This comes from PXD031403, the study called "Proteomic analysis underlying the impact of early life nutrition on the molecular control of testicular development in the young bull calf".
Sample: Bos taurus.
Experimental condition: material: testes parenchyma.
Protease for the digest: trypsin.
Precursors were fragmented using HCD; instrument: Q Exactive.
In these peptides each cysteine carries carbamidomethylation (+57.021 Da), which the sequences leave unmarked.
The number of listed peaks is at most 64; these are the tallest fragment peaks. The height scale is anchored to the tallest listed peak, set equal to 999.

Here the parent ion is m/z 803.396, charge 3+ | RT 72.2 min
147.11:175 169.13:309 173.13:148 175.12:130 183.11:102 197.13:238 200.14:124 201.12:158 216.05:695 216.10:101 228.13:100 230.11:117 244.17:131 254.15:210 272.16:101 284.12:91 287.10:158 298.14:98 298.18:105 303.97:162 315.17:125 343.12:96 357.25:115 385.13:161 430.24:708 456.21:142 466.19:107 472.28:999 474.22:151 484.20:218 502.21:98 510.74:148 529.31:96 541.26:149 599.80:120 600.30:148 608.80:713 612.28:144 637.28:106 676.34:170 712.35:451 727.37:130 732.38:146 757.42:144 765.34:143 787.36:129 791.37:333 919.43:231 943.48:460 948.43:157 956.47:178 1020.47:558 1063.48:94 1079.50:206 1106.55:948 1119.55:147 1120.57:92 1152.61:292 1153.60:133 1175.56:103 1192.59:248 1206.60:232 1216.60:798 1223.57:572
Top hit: LSDSAYQSINIPVTQDM(ox)VPSAR, probability 99%
Share of listed intensity explained: 51%
Cleavages seen: 14 of 21
Observed mass: 2407.166 Da
Order taken from the database: L1-S2, D3-A5, S8-N10, P19-A21
Peak assignments:
ion	m/z
PV-CO internal	169.13
a2	173.13
y1	175.12
b2-H2O	183.11
PV internal	197.13
IN-CO internal	200.14
b2	201.12
QS internal	216.10
IN internal	228.13
TQ internal	230.11
b3-H2O	298.14
PVT internal	298.18
SIN internal	315.17
y4	430.24
b5-H2O	456.21
b5	474.22
y9^2+	510.74
y5	529.31
PVTQD internal	541.26
y11-H2O^2+	599.80
y11-NH3^2+	600.30
y11^2+	608.80
b6	637.28
y6	676.34
y7-CH4SO	727.37
b7	765.34
y7	791.37
y8	919.43
b9-NH3	948.43
y9-CH4SO	956.47
y9	1020.47
b10	1079.50
y10	1119.55
b11-NH3	1175.56
b11	1192.59
y11	1216.60